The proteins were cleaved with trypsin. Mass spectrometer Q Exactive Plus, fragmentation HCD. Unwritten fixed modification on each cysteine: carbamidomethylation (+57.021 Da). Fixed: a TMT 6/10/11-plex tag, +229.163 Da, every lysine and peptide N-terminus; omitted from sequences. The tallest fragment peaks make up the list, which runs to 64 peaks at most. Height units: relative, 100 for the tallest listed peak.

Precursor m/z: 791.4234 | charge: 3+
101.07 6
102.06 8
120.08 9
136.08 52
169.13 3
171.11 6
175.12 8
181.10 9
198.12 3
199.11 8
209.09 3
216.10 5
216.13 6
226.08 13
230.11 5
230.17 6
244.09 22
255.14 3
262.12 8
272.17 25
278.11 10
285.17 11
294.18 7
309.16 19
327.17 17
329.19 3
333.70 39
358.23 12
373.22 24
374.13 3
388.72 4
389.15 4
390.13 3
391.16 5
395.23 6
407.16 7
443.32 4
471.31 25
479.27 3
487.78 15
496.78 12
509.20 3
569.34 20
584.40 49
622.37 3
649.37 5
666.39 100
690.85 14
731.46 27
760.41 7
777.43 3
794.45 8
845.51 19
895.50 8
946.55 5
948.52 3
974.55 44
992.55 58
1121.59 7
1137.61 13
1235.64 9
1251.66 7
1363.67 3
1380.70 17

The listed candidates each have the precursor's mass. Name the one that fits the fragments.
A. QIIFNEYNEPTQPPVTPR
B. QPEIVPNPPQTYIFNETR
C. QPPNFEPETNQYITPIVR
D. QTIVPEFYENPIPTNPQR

Option A: QIIFNEYNEPTQPPVTPR. b and y ion matches: 22 for A, 2 for B, 2 for C and 2 for D.

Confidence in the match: 0.99
What each peak is:
Imm-Q	101.07
Imm-E	102.06
Imm-F	120.08
Imm-Y	136.08
internal PT-CO	171.11
y(1)	175.12
internal PT-H2O	181.10
internal PT	199.11
internal NE-CO	216.10
internal NE-H2O	226.08
internal TQ	230.11
whole tag	230.17
internal NE	244.09
y(2)-NH3	255.14
internal FN	262.12
y(2)	272.17
internal YN	278.11
y(5)++	285.17
internal PPV	294.18
internal PTQ-H2O	309.16
internal PTQ	327.17
y(6)++	333.70
b(1)	358.23
y(3)	373.22
y(7)-H2O++	388.72
internal NEY-H2O	389.15
internal FNE	391.16
internal PPVT	395.23
internal NEY	407.16
a(2)	443.32
b(2)	471.31
y(9)-H2O++	487.78
y(9)++	496.78
y(5)	569.34
b(3)	584.40
y(6)-NH3	649.37
y(6)	666.39
y(12)-H2O++	690.85
b(4)	731.46
y(7)-NH3	777.43
y(7)	794.45
b(5)	845.51
y(8)	895.50
a(6)	946.55
b(6)	974.55
y(9)	992.55
y(10)	1121.59
b(7)	1137.61
y(11)	1235.64
b(8)	1251.66
b(9)-NH3	1363.67
b(9)	1380.70